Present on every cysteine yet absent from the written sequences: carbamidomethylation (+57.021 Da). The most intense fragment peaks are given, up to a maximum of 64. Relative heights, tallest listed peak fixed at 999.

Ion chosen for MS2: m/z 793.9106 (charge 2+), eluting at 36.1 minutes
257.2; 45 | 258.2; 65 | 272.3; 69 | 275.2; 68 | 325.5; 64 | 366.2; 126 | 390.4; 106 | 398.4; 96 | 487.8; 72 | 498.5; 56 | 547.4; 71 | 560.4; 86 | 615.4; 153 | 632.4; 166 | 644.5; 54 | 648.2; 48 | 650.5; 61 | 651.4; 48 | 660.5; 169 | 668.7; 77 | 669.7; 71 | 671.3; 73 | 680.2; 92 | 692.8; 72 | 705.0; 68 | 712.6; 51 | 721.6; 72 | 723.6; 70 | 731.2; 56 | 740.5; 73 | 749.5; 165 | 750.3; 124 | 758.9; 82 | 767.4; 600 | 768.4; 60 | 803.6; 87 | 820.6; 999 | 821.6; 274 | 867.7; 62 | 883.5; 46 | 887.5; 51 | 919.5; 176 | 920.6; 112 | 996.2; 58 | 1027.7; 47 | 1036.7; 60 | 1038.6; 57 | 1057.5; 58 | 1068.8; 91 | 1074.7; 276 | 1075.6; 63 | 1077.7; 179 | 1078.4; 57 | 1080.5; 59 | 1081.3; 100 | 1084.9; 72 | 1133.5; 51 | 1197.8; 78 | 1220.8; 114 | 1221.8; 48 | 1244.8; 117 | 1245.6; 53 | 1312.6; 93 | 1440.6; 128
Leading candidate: AGTITSHVPYGIN[Deamidated]QK, probability 98%
Chemical formula: C70H111N19O23
Precursor mass error: -2.1 ppm
Cleavages seen: 9 of 14
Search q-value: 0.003
Neutral mass: 1585.807 Da
Order not fixed by the main ion series: G2-I4, T5-H7, G11-I12
Peak labels: [(257.2, "y2-H2O"), (258.2, "y2-NH3"), (275.2, "y2"), (325.5, "b4-H2O"), (390.4, "y3"), (560.4, "y5"), (650.5, "b7-H2O"), (723.6, "y6"), (749.5, "b8-H2O"), (758.9, "y14 2+"), (767.4, "b8"), (768.4, "b8 iso1"), (803.6, "y7-NH3"), (820.6, "y7"), (821.6, "y7 iso1"), (919.5, "y8"), (920.6, "y8 iso1"), (1027.7, "b10"), (1038.6, "y9-H2O"), (1197.8, "b12"), (1244.8, "y11"), (1245.6, "y11 iso1"), (1312.6, "b13"), (1440.6, "b14")]

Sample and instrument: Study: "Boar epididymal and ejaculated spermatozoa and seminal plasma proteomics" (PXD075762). This one is from Sus scrofa domesticus. The sample: strain: Pietrain; material: epididymal spermatozoa; health: mature fertile; fraction: gel band 19; extract: SDS extraction, SDS-PAGE in-gel tryptic digest. Proteolysis: trypsin. For these measurements the instrument was LTQ Orbitrap Velos and fragmentation was done by CID. Low-resolution MS/MS; allow 0.5 m/z on fragment masses.